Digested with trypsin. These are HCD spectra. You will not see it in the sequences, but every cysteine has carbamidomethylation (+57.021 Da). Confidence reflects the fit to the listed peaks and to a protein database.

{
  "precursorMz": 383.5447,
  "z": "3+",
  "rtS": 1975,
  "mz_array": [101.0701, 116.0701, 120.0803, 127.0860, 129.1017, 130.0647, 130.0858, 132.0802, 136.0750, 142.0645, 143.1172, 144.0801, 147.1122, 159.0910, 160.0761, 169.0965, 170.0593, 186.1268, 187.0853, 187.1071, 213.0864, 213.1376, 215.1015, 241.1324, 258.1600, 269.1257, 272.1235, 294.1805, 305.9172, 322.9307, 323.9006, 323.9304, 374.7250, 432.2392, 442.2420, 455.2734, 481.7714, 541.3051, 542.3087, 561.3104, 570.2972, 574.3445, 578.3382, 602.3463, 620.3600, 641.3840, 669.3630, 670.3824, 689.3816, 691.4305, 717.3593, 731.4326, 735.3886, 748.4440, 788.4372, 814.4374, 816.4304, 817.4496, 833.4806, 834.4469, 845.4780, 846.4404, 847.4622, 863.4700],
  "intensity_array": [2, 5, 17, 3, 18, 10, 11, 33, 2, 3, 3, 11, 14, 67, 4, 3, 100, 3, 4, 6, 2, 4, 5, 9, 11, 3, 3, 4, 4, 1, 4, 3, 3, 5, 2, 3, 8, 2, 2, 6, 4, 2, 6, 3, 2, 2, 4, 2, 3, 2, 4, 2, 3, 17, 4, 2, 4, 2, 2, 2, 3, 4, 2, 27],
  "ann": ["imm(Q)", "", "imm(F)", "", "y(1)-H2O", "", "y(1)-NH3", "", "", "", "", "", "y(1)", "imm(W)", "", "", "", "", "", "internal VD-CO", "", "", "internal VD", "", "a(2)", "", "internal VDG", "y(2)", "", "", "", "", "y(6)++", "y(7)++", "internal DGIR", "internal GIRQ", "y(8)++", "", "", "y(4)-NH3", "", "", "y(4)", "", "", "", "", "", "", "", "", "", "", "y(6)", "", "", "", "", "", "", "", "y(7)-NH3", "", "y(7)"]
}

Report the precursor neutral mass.
1147.612 Da, the result of (m/z minus 1.00728) times 3.

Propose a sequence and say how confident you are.
WVDGIRQFK
Posterior probability: 99%

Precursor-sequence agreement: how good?
Compared with the calculated m/z (383.5452), the error amounts to -1.4 ppm.

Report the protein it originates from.
Serine hydrolase BPHL (BPHL, Q86WA6), residues 209 to 217.

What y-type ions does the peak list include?
y1, y2, y4, y6, y7 and y8.

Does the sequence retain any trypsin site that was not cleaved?
1 (after R6).